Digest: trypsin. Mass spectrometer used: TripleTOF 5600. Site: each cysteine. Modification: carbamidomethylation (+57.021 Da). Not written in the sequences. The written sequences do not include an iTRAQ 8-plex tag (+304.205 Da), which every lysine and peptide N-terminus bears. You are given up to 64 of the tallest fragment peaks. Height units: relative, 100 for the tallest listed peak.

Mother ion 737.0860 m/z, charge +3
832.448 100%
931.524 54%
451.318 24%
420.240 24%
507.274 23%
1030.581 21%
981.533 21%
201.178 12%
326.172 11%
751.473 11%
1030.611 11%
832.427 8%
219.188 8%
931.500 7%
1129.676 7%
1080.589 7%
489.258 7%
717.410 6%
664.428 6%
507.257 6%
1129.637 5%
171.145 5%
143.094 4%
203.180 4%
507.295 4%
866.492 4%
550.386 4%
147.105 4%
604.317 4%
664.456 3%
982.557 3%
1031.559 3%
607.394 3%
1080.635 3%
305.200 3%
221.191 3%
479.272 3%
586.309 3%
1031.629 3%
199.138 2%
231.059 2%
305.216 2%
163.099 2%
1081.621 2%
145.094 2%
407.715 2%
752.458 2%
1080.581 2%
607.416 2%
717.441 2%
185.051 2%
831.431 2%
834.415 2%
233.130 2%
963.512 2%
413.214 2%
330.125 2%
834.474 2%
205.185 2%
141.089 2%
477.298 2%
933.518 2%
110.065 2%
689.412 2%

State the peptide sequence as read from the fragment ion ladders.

Precursor m/z 737.0860, charge 3+, neutral mass 2208.236 Da.

y ladder from the C-terminus, baseline water + proton = 19.018:
y1 451.318: +432.300 = K(+304.21)
y2 550.386: +99.068 = V
y3 607.416: +57.030 = G
y4 664.428: +57.012 = G
y5 751.473: +87.045 = S
y6 866.492: +115.019 = D
y7 981.533: +115.041 = perhaps D
Subtracting the last y ion from MH+: 1227.71 = residues left unassigned

b ions: N-terminus first, starting mass one proton (1.007):
b1 420.240: +419.233 = D with the terminal +304.21
b2 507.274: +87.034 = S
b3 604.317: +97.043 = P
b4 717.410: +113.093 = L/I
b5 832.427: +115.017 = D
b6 931.500: +99.073 = V
b7 1030.581: +99.081 = V
b8 1129.637: +99.056 = V

Given the precursor mass, the b ion at 1129.637 and the y ion at 981.533 break bonds that are 99.08 apart: V

Combined: DSPLDVVVV[115.041]DSGGVK. These steps give only the mass of each gap. L stands for leucine or isoleucine, which have the same mass.

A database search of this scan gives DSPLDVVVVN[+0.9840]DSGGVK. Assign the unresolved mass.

Gap 115.041 -> N[+0.9840] (115.027)
Total: 2208.210 Da calculated, 2208.236 Da from the precursor.

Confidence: very high, 98%
Identified fragments: y(1) +K = 451.318 | y(2) +V = 550.386 | y(3) +G = 607.416 | y(4) +G = 664.428 | y(5) +S = 751.473 | y(6) +D = 866.492 | y(7) +N[+0.9840] = 981.533 | y(8) +V = 1080.581 | b(1) +D = 420.240 | b(2) +S = 507.274 | b(3) +P = 604.317 | b(4) +L = 717.410 | b(5) +D = 832.427 | b(6) +V = 931.500 | b(7) +V = 1030.581 | b(8) +V = 1129.637 | y(7)-H2O = 963.512 | b(2)-H2O = 489.258 | b(3)-H2O = 586.309 | a(2) = 479.272 | a(4) = 689.412 | internal PLD = 326.172